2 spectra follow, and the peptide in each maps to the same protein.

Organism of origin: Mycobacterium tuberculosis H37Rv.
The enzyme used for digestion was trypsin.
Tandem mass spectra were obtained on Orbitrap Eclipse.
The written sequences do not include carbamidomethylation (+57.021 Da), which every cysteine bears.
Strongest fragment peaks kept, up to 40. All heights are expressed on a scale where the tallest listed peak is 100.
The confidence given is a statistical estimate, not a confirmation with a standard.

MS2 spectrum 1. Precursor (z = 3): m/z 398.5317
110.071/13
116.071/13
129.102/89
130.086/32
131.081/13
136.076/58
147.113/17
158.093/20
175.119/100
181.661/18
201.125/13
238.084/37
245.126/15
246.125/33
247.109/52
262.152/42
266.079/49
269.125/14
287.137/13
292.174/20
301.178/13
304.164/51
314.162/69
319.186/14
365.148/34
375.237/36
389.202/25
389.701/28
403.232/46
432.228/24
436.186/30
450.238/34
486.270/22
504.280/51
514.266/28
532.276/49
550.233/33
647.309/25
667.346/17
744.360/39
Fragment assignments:
y1: 175.119
immonium Y: 136.076
y2: 304.164
y4: 532.276
y3: 403.232
y6: 744.360
b4: 450.238
y4-H2O: 514.266
y5: 647.309
b4-H2O: 432.228
y1-NH3: 158.093
a2: 131.081
y2-NH3: 287.137
Best hit: GTKYPDEVER (prob. 0.99)

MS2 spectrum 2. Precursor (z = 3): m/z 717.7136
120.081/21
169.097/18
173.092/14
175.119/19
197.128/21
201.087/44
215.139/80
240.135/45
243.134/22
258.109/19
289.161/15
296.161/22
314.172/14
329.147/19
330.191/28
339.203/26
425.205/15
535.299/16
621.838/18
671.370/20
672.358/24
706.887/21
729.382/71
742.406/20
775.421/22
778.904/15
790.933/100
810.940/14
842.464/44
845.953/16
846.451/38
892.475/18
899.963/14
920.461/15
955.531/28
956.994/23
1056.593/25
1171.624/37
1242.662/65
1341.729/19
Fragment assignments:
y16^2: 790.933
a2: 215.139
y7: 729.382
y12: 1242.662
PAA internal: 240.135
y8: 842.464
AE internal: 201.087
y17-NH3^2: 846.451
y11: 1171.624
PAAV internal: 339.203
y10: 1056.593
y6: 672.358
b3-H2O: 296.161
b2: 243.134
y14^2: 706.887
immonium F: 120.081
y13^2: 671.370
y15^2: 742.406
AEQ internal: 329.147
EQ internal: 258.109
y13: 1341.729
y1: 175.119
PA internal: 169.097
y12^2: 621.838
y5: 535.299
y17-H2O^2: 845.953
y3: 289.161
b4-H2O: 425.205
b3: 314.172
AE-CO internal: 173.092
Best hit: EIAEQPAAVADTLLGHFVGGR (prob. 0.99)

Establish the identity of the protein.
Glutamine--fructose-6-phosphate aminotransferase [isomerizing] (glmS, P9WN49).

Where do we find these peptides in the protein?
EIAEQPAAVADTLLGHFVGGR (268-288), GTKYPDEVER (435-444).

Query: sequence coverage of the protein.
The protein has 624 residues and they cover 31 of them (5%).